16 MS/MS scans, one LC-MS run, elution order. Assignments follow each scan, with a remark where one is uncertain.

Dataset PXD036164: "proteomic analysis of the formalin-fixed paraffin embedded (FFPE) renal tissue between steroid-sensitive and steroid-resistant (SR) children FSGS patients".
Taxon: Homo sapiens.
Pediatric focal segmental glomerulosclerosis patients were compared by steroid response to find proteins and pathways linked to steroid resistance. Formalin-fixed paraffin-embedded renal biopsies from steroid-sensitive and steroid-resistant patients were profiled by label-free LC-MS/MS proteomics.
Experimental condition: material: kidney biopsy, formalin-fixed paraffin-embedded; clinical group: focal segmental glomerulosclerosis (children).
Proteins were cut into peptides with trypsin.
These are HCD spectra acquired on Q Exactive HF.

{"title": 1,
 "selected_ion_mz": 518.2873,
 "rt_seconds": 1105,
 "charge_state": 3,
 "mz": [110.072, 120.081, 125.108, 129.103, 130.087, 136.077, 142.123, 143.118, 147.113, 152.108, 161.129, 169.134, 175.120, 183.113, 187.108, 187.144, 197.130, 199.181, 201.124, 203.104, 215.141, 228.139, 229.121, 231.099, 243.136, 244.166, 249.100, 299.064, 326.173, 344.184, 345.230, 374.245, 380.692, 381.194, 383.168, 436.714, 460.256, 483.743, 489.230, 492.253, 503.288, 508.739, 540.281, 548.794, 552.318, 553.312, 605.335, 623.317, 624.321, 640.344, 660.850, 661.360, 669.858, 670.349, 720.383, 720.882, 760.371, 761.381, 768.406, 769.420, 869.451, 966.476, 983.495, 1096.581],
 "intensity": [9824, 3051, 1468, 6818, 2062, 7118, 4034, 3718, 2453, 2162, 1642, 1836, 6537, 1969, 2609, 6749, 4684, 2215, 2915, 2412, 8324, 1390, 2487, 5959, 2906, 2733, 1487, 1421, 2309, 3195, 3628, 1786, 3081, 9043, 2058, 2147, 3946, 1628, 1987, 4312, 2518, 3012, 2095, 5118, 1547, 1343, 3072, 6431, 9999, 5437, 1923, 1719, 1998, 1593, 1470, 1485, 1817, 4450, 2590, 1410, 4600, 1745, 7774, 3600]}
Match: LTEIINTQHE(me)NVK
Chance of being right: 65%
Other candidates: LTEIINTQHENVK(me) [10%]
Identified fragments under the best match: 110.07 imm. H | 129.10 y1-18 | 130.09 y1-17 | 147.11 y1 | 187.14 a2 | 197.13 b2-18 | 203.10 internal-TE-28 | 215.14 b2 | 231.10 internal-TE | 243.14 internal-EI | 326.17 b3-18 | 344.18 b3 | 483.74 y8-17^2 | 492.25 y8^2 | 503.29 y4 | 540.28 y9-17^2 | 548.79 y9^2 | 605.34 y10^2 | 623.32 y5-17 | 640.34 y5 | 660.85 y11-18^2 | 669.86 y11^2 | 720.38 y12^2 | 720.88 y12^2 13C | 768.41 y6 | 869.45 y7 | 966.48 y8-17 | 983.50 y8 | 1096.58 y9

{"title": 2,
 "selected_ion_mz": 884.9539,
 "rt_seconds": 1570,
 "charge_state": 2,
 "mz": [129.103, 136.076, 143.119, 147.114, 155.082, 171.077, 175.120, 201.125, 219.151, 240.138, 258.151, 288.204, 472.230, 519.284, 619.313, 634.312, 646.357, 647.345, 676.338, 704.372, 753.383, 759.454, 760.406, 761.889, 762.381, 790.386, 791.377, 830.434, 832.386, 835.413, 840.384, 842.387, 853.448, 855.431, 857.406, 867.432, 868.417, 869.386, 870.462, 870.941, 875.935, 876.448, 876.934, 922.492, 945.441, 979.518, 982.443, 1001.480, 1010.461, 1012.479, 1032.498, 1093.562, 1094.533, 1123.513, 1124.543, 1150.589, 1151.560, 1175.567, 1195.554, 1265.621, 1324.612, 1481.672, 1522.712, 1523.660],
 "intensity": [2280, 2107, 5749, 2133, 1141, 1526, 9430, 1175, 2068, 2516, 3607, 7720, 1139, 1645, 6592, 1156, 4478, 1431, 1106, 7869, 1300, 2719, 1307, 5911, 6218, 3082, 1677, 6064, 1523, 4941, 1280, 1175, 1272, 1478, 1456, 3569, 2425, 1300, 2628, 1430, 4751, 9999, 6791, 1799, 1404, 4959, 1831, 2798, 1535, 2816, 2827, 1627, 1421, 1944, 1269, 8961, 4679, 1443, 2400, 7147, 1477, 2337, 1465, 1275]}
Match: no reliable match

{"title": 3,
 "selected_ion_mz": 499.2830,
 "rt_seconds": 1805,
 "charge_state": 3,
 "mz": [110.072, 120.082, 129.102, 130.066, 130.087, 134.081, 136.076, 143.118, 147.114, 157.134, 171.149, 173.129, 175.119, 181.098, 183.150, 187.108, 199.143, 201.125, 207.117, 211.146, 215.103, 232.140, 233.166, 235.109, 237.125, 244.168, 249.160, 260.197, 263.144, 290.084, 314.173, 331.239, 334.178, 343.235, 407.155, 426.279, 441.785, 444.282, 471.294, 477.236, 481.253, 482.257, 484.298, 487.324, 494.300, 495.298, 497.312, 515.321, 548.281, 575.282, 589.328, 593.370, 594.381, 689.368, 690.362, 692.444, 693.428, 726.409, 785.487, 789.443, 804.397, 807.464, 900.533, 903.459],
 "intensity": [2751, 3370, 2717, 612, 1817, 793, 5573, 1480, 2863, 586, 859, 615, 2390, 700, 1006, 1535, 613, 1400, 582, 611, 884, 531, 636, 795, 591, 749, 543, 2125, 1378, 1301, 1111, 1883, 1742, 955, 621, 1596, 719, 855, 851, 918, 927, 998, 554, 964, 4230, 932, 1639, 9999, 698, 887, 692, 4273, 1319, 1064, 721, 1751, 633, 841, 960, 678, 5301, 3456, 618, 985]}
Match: KTVTAM(cam)DVVYALK
Chance of being right: 35%
Other candidates: (cam)-KTVTAMDVVYALK [25%]; K(cam)TVTAMDVVYALK [10%]
Identified fragments under the best match: 129.10 y1-18 | 130.09 y1-17 | 136.08 imm. Y | 147.11 y1 | 260.20 y2 | 314.17 internal-DVV | 331.24 y3 | 334.18 internal-VYA | 477.24 internal-DVVY | 494.30 y4 | 593.37 y5 | 689.37 b6 | 692.44 y6 | 804.40 b7 | 807.46 y7 | 903.46 b8

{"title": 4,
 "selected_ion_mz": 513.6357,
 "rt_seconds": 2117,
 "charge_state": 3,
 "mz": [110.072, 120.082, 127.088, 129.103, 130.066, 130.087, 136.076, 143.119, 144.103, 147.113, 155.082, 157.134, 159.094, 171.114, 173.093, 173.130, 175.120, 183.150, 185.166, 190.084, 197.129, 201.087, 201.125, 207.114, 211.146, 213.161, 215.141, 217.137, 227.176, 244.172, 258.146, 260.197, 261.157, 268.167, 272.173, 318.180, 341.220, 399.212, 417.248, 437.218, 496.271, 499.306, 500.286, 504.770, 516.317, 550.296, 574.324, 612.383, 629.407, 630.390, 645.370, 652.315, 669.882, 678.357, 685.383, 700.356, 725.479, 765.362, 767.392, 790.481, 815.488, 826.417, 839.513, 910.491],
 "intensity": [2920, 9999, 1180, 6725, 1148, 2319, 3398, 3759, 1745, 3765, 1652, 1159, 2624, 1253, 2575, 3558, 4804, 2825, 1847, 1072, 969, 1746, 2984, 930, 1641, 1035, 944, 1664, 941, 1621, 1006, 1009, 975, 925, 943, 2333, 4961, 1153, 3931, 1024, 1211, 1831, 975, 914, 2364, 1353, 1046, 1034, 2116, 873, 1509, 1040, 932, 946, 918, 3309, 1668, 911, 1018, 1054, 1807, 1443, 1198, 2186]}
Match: AEEDK(me)IPLLVVGNK
Chance of being right: 55%
Other candidates: AEE(me)DKIPLLVVGNK [20%]; AEED(me)KIPLLVVGNK [15%]
Organism: Homo sapiens
Identified fragments under the best match: 129.10 y1-18 | 130.09 y1-17 | 147.11 y1 | 173.09 a2 | 201.09 b2 | 261.16 y2 | 318.18 y3 | 399.21 b7^2 | 417.25 y4 | 516.32 y5 | 612.38 y6-17 | 629.41 y6 | 700.36 b6 | 910.49 b8

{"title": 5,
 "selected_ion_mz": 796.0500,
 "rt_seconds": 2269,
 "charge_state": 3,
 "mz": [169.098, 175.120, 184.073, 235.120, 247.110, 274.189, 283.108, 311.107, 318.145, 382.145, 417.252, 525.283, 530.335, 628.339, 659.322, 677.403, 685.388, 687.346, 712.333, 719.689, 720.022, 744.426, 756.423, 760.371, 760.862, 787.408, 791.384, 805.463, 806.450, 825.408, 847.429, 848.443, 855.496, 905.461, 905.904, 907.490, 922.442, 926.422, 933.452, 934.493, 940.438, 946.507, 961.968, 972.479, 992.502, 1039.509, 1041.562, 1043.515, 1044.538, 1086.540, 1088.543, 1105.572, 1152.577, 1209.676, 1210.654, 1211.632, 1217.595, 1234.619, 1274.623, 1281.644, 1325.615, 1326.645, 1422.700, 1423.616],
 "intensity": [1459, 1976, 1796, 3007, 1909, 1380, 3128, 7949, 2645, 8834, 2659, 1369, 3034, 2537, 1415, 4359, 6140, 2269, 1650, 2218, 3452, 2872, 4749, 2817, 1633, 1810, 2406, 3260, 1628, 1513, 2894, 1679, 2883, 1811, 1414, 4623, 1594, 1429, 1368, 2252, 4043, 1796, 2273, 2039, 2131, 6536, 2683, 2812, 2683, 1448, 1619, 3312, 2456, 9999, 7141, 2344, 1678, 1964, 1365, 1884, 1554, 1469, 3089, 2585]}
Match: NDPHLC(cam)DFIETHYLNE(me)QVK
Chance of being right: 30%
Other candidates: NDPHLC(cam)DFIETHYLNEQVK(me) [10%]
Identified fragments under the best match: 719.69 y17^3 | 720.02 y17^3 13C | 744.43 y6 | 825.41 y13^2 | 907.49 y7 | 926.42 b15-18^2 | 961.97 y15^2 | 1044.54 y8 | 1274.62 y10

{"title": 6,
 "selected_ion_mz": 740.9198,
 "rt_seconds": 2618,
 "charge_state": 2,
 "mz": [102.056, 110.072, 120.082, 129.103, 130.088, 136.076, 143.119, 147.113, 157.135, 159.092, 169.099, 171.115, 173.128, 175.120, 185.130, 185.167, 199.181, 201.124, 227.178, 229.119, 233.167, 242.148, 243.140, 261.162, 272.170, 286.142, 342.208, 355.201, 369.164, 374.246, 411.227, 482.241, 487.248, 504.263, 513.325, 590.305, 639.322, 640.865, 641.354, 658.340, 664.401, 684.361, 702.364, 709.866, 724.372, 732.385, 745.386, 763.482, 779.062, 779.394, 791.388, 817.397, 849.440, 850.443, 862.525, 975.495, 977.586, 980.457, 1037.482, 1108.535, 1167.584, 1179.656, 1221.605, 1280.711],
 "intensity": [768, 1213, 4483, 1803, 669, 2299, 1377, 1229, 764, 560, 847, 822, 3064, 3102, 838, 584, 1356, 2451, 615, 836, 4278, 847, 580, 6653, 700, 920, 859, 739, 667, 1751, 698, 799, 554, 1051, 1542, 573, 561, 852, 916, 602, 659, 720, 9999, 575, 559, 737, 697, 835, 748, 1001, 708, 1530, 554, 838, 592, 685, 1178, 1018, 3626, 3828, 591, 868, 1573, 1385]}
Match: TVTAMDVVYALK(me)R
Chance of being right: 80%
Identified fragments: 136.08 imm. Y | 173.13 a2 | 175.12 y1 | 201.12 b2 | 355.20 b4-18 | 640.87 y11^2 | 664.40 y5 | 732.39 precursor-17^2 | 763.48 y6 | 817.40 b8 | 977.59 y8 | 980.46 b9 | 1179.66 y10 | 1280.71 y11

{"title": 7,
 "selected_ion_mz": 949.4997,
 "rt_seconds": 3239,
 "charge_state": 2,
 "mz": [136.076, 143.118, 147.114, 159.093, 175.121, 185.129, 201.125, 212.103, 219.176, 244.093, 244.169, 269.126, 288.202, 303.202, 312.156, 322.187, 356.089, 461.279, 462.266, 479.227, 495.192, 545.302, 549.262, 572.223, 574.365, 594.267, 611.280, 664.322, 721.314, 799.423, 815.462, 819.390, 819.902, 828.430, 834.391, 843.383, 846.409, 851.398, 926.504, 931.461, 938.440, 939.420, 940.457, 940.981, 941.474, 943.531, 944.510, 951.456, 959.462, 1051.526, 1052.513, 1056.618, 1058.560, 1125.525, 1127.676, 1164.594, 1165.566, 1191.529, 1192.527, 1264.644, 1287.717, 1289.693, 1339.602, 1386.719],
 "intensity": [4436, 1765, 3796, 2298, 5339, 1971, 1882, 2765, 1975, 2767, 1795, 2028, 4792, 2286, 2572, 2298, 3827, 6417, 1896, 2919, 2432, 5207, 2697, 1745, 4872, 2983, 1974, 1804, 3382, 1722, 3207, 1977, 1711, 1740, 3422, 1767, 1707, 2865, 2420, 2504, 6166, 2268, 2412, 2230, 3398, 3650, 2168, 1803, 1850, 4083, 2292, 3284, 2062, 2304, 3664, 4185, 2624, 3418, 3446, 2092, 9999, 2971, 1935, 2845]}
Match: DQGPNVC(cam)ALQQILGTK(fo)K
Chance of being right: 25%
Other candidates: DQGPNVC(cam)ALQQILGTKK(fo) [15%]
Identified fragments under the best match: 147.11 y1 | 244.09 b2 | 269.13 internal-GPN | 303.20 y2 | 461.28 y4 | 495.19 b5-17 | 574.37 y5 | 611.28 b6 | 940.98 precursor-17^2 | 1127.68 y10 | 1287.72 y11

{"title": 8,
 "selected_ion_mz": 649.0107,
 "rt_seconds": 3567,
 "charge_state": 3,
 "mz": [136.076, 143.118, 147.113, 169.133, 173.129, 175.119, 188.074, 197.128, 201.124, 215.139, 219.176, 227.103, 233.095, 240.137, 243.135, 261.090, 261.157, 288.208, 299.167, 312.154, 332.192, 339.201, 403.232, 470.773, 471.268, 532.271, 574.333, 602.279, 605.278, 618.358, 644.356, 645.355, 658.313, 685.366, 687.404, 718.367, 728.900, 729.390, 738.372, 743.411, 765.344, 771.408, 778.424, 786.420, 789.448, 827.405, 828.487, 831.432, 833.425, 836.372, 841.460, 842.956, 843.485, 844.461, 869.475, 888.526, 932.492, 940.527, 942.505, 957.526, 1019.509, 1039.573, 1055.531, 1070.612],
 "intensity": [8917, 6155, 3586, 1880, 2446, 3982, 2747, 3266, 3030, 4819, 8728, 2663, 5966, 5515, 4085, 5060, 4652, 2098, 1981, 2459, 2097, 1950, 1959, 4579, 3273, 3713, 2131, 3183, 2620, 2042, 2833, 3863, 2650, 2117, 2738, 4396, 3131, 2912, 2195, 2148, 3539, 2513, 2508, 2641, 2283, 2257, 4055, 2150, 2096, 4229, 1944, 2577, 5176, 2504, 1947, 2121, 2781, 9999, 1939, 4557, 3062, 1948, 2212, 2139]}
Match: MEIDLK(me)DLEAQIEAANK
Chance of being right: 45%
Other candidates: MEIDLKDLE(me)AQIEAANK [30%]; MEIDLKD(me)LEAQIEAANK [10%]
Organism: Homo sapiens
Identified fragments under the best match: 147.11 y1 | 233.10 a2 | 261.09 b2 | 261.16 y2 | 332.19 y3 | 403.23 y4 | 532.27 y5 | 602.28 b5 | 645.36 y6 | 728.90 y13^2 | 786.42 y14^2 | 842.96 y15^2 | 844.46 y8

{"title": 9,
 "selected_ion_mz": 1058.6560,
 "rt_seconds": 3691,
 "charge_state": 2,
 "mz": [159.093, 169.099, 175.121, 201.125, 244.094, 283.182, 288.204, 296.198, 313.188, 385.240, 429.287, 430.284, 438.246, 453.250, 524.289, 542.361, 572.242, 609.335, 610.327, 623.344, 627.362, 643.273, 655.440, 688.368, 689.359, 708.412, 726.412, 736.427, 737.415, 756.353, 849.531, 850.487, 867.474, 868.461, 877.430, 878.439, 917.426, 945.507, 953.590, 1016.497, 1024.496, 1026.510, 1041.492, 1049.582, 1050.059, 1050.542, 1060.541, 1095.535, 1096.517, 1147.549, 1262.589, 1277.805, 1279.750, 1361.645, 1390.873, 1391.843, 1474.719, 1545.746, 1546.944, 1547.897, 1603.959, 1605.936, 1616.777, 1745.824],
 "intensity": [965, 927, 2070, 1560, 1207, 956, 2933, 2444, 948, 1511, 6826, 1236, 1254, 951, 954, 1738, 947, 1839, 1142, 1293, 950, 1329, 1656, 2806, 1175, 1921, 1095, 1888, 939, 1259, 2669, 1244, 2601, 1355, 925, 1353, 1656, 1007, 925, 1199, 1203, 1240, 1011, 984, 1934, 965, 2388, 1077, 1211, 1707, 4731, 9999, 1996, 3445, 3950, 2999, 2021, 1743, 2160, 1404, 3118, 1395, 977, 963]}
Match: VTIAQGGVLPNIQAVLLPK(cam)K
Chance of being right: 40%
Identified fragments: 201.13 b2 | 296.20 b3-18 | 385.24 b4 | 429.29 y3 | 542.36 y4 | 609.34 b7-18 | 610.33 b7-17 | 623.34 internal-PNIQAV | 655.44 y5 | 708.41 b8-18 | 726.41 b8 | 953.59 y8 | 1277.81 y11 | 1390.87 y12 | 1546.94 y14 | 1603.96 y15

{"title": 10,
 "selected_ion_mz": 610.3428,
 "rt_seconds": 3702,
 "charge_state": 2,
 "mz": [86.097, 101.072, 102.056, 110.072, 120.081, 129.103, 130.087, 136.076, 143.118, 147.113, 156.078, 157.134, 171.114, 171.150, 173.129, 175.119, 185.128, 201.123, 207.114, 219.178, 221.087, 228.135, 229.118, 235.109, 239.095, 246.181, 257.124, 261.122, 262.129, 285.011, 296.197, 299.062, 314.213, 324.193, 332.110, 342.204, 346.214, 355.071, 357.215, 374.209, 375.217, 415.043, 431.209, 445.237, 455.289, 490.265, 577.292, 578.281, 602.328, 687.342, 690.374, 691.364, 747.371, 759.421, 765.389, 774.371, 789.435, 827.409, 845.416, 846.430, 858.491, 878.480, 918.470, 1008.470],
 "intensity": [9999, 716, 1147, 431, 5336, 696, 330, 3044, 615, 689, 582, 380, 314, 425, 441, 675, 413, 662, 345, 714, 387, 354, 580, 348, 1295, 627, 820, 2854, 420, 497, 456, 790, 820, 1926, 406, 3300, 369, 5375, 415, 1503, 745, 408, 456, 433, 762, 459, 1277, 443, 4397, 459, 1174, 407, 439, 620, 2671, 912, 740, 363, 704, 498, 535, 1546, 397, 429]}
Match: (fo)-LSILYPATTGR
Chance of being right: 80%
Identified fragments: 86.10 imm. L/I | 136.08 imm. Y | 175.12 y1 | 201.12 a2 | 229.12 b2 | 261.12 internal-YP | 314.21 a3 | 324.19 b3-18 | 342.20 b3 | 374.21 internal-LYP | 455.29 b4 | 602.33 y6 | 765.39 y7 | 878.48 y8

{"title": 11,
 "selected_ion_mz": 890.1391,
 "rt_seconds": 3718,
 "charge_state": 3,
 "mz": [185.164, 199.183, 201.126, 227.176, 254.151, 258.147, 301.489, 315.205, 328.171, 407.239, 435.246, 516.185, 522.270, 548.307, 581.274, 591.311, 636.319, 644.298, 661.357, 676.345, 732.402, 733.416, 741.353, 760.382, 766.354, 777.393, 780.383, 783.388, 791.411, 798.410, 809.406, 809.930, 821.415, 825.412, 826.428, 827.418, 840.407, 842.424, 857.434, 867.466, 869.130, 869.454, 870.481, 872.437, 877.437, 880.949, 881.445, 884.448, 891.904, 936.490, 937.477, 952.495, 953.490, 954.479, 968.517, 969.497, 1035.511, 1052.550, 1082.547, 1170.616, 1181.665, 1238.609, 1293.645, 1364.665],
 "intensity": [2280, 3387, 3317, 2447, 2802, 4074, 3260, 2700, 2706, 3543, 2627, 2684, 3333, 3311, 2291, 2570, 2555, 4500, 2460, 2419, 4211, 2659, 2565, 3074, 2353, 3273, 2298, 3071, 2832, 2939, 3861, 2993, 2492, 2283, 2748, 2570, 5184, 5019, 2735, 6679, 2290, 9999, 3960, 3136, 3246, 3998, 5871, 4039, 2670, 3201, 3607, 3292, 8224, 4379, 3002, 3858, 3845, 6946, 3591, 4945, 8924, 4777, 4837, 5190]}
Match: VIH(cam)DNFGIVEGLM(ox)TTVHAITATQK
Chance of being right: 50%
Other candidates: (cam)-VIHDNFGIVEGLM(ox)TTVHAITATQK [25%]
Identified fragments under the best match: 185.16 a2 | 258.15 y2-17 | 407.24 b3 | 435.25 y8^2 | 522.27 b4 | 548.31 y5 | 591.31 b10^2 | 636.32 b5 | 676.35 b12^2 | 741.35 b13-17^2 | 766.35 b6-17 | 783.39 b6 | 840.41 b7 | 842.42 b15-17^2 | 884.45 precursor-17^3 | 953.49 b8 | 1035.51 b9-17 | 1052.55 b9 | 1238.61 b11

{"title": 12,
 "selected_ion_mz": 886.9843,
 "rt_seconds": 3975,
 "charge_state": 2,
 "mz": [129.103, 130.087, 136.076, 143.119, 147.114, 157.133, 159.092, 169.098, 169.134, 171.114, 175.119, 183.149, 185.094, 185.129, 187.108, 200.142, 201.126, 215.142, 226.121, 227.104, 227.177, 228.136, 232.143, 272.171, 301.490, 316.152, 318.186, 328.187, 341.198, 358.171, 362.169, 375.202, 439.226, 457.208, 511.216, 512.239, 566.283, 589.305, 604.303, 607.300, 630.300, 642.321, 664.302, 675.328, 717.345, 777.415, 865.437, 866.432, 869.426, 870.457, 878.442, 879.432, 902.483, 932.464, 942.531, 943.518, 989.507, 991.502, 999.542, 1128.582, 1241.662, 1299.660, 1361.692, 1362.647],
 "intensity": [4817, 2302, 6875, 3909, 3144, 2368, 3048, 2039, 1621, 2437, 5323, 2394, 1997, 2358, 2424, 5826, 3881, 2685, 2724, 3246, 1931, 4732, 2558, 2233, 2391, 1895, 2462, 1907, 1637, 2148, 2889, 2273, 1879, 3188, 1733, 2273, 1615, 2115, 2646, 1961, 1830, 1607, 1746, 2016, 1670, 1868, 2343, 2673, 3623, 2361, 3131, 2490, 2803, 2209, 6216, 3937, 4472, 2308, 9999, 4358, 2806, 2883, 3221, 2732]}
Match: AVFVDLEPTVIDE(cam)IR
Chance of being right: 40%
Other candidates: AVFVDLEPTVID(cam)EIR [25%]
Identified fragments under the best match: 143.12 a2 | 171.11 b2 | 175.12 y1 | 318.19 b3 | 328.19 internal-VDL | 362.17 internal-FVD | 589.31 y4 | 902.48 y7 | 999.54 y8 | 1128.58 y9 | 1241.66 y10 | 1299.66 b12

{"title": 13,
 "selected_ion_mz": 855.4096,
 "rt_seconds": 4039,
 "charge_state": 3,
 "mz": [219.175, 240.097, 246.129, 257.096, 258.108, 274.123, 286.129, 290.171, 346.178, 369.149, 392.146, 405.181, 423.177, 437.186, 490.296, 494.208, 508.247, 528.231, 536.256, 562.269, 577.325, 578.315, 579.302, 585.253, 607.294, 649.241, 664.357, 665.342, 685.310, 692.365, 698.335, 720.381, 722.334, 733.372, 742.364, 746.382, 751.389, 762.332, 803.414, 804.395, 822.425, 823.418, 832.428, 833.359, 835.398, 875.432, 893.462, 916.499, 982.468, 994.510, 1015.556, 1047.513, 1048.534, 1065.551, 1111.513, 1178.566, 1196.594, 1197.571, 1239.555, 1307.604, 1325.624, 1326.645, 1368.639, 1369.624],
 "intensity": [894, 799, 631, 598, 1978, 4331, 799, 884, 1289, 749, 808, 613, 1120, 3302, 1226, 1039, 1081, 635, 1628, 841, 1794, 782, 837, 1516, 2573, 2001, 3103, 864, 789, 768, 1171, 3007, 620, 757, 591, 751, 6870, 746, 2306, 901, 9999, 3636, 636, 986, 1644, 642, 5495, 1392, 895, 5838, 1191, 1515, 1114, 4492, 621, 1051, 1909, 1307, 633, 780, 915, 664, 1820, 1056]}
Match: LC(cam)YVALDFEQEMATAASSSSLE(me)K
Chance of being right: 70%
Other candidates: LC(cam)YVALDFEQEMATAASSSSLEK(me) [20%]
Identified fragments under the best match: 240.10 internal-EQ-18 | 246.13 a2 | 258.11 internal-EQ | 274.12 b2 | 290.17 y2 | 392.15 internal-DFE | 405.18 internal-FEQ | 437.19 b3 | 490.30 y4 | 494.21 internal-C(cam)YVA | 536.26 b4 | 577.33 y5 | 579.30 a5 | 607.29 b5 | 664.36 y6 | 720.38 b6 | 733.37 y7-18 | 751.39 y7 | 822.43 y8 | 835.40 b7 | 893.46 y9 | 982.47 b8 | 994.51 y10 | 1048.53 y11-17 | 1065.55 y11 | 1111.51 b9 | 1178.57 y12-18 | 1196.59 y12 | 1239.56 b10 | 1307.60 y13-18 | 1325.62 y13 | 1368.64 b11

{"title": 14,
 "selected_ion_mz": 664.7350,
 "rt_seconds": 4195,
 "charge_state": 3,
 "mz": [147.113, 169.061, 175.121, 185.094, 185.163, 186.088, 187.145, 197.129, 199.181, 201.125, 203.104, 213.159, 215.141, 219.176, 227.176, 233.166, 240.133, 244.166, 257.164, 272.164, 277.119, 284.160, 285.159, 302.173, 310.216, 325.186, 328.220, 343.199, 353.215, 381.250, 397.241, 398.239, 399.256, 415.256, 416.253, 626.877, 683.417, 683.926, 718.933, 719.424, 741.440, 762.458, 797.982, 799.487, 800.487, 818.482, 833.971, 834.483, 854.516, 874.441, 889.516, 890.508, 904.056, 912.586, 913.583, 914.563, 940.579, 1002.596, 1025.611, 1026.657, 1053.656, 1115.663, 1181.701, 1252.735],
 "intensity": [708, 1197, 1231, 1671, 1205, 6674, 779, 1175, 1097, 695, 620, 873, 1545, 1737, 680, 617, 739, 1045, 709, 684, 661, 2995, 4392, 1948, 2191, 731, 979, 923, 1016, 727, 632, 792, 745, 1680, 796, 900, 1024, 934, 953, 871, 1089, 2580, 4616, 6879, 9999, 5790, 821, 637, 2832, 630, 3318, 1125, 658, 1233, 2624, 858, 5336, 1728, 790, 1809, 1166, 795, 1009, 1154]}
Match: ANVIASALAQIPQK(me)VLWR
Chance of being right: 80%
Identified fragments: 169.06 b2-17 | 175.12 y1 | 186.09 b2 | 257.16 a3 | 285.16 b3 | 343.20 internal-IASA | 398.24 b4 | 626.88 y10^2 | 683.42 y11^2 | 718.93 y12^2 | 762.46 y13^2 | 797.98 y14^2 | 854.52 y15^2 | 904.06 y16^2 | 940.58 y7 | 1053.66 y8 | 1181.70 y9 | 1252.74 y10

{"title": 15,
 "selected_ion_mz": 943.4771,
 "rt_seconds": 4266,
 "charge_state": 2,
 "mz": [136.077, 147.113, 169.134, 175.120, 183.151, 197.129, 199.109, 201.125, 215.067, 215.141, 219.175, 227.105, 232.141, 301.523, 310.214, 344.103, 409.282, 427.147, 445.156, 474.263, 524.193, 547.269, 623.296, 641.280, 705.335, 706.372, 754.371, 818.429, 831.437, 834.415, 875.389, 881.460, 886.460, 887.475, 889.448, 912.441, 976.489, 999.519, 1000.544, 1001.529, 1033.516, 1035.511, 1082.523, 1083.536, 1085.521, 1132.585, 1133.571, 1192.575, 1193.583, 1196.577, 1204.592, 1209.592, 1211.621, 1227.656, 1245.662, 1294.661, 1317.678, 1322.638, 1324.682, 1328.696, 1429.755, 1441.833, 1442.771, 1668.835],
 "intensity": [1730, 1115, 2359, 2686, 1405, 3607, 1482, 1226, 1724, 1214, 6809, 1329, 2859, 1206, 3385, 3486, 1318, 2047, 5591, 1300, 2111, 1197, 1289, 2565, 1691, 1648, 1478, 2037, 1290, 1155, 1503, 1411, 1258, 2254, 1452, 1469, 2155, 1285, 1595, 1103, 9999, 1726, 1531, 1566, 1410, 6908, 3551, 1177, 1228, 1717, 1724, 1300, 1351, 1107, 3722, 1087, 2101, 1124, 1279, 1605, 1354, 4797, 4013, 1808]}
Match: (fo)-GEETPVIVGSALC(cam)ALEGR
Chance of being right: 90%
Modified residues: formylation on the N-terminus and carbamidomethylation on C13
Calculated monoisotopic mass: 1884.9251 Da
Precursor mass error: +7.7 ppm
Bond coverage: 13 of 17
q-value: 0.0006
Organism: Homo sapiens
Order not shown by the fragments: G1-E2, P5-V6, C13-A14, L15-E16
Identified fragments: 175.12 y1 | 215.07 b2 | 232.14 y2 | 310.21 internal-PVI | 344.10 b3 | 409.28 internal-PVIV | 427.15 b4-18 | 445.16 b4 | 474.26 y4 | 524.19 b5-18 | 641.28 b6 | 705.34 y6 | 754.37 b7 | 818.43 y7 | 889.45 y8 | 976.49 y9 | 1033.52 y10 | 1132.59 y11 | 1227.66 y12-18 | 1245.66 y12

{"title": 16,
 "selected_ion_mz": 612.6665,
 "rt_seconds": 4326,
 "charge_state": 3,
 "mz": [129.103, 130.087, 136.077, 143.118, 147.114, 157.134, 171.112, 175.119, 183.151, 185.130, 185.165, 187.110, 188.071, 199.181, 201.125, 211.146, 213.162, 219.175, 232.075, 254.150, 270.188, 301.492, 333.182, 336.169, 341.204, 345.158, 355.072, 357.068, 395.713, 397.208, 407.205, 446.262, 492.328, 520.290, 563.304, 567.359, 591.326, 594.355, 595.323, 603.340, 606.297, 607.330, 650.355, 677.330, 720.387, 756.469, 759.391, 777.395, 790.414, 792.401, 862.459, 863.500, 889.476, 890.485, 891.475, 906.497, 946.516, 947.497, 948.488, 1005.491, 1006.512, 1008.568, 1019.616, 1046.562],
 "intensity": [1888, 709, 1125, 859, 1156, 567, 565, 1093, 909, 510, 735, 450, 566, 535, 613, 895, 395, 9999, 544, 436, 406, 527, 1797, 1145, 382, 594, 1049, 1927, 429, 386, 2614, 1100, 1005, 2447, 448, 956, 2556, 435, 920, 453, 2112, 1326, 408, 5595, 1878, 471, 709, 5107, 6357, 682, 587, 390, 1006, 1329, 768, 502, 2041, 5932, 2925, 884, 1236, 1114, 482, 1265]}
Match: (fo)-VAHALAEGLGVIAC(cam)IGEK
Chance of being right: 75%
Identified fragments: 129.10 y1-18 | 130.09 y1-17 | 147.11 y1 | 157.13 internal-AL-28 | 171.11 a2 | 185.13 internal-AL | 185.17 internal-VI-28 | 213.16 internal-VI | 232.08 internal-AC(cam) | 333.18 y3 | 336.17 b3 | 345.16 internal-IAC(cam) | 395.71 y7^2 | 407.21 b4 | 446.26 y4 | 520.29 b5 | 591.33 b6 | 606.30 y5 | 677.33 y6 | 759.39 b8-18 | 777.40 b8 | 790.41 y7 | 889.48 y8 | 890.49 b9 | 946.52 y9 | 947.50 b10 | 1046.56 b11